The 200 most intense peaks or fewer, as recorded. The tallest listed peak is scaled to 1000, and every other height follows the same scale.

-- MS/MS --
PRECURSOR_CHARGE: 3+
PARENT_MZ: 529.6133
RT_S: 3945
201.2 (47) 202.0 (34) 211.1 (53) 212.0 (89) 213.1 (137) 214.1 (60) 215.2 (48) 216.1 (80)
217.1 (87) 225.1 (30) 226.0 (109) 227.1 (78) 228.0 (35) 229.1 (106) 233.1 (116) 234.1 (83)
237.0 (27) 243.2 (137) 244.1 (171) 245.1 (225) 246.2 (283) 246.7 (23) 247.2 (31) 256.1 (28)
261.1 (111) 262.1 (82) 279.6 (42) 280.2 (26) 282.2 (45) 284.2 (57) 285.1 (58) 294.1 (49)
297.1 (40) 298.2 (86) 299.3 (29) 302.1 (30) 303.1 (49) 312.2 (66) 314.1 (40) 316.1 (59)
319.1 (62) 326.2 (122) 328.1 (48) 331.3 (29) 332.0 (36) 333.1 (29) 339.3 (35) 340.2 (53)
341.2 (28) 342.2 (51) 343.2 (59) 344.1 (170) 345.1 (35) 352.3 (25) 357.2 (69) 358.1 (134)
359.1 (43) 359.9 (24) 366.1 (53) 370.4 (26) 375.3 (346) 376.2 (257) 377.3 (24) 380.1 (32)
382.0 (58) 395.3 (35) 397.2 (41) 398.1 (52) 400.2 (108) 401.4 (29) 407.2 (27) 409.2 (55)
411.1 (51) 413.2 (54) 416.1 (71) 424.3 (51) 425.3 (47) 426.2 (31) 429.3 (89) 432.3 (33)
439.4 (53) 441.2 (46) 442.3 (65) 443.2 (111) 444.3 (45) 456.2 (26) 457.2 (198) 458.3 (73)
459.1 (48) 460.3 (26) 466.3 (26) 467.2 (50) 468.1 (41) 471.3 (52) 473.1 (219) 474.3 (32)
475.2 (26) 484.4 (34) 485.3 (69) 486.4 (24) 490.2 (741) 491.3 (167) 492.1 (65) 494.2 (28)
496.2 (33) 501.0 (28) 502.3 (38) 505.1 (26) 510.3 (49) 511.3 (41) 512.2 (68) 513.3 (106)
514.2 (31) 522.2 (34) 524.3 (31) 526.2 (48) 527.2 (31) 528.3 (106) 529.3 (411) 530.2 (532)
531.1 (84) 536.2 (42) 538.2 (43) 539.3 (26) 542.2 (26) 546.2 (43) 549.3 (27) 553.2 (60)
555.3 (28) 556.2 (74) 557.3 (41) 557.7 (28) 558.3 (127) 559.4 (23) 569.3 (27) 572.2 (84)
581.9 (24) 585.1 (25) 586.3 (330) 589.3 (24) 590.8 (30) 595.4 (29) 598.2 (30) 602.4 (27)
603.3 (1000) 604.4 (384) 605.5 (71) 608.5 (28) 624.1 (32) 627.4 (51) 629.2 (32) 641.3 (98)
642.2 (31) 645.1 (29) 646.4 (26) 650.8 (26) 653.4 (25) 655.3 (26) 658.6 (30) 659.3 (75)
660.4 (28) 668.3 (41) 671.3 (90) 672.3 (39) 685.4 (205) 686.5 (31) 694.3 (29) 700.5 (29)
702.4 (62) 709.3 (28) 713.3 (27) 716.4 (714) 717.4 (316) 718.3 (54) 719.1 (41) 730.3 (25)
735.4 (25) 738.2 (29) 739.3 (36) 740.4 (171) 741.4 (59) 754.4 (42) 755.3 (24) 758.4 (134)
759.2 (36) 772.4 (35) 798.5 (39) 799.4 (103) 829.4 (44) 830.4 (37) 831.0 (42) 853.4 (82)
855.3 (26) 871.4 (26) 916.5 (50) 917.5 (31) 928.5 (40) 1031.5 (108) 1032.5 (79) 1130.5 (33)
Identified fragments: y2 +AR = 246.2, y3 +E = 375.3, y4 +D = 490.2, y5 +I = 603.3, y6 +L = 716.4, y7 +I = 829.4, y8 +S = 916.5, y9 +D = 1031.5, b2 +VI = 213.1, b4 +DE = 457.2, b7 +VDS = 758.4, y3-NH3 = 358.1, y5-NH3 = 586.3, b8-H2O = 853.4, y2-NH3 or b4(2+) = 229.1, b6 or b12(2+) = 671.3, y3-NH3 M+1 = 359.1, b4 M+1 = 458.3, y4 M+1 = 491.3, y5 M+1 = 604.4, y6 M+1 = 717.4, b7 M+1 = 759.2, y8 M+1 = 917.5, y9 M+1 = 1032.5
Suggested sequence: VIDEVDSILIDEAR
Posterior probability: 0.99
Monoisotopic mass: 1585.8199 Da
Error: -1.2 ppm
Measured neutral mass: 1585.818 Da
Termini: one end was not made by the enzyme
Order taken from the database: V1-I2, D3-E4, A13-R14

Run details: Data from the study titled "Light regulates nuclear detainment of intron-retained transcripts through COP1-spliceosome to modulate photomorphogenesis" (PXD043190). Sample species: Arabidopsis thaliana. Sample conditions: genotype: DCS6 overexpression (YFP tag); treatment: immunoprecipitation bait DCS6 (YFP tag). Cleaved with trypsin. Run on Orbitrap Fusion, fragmented with HCD. Fragment m/z values are accurate only to about 0.5.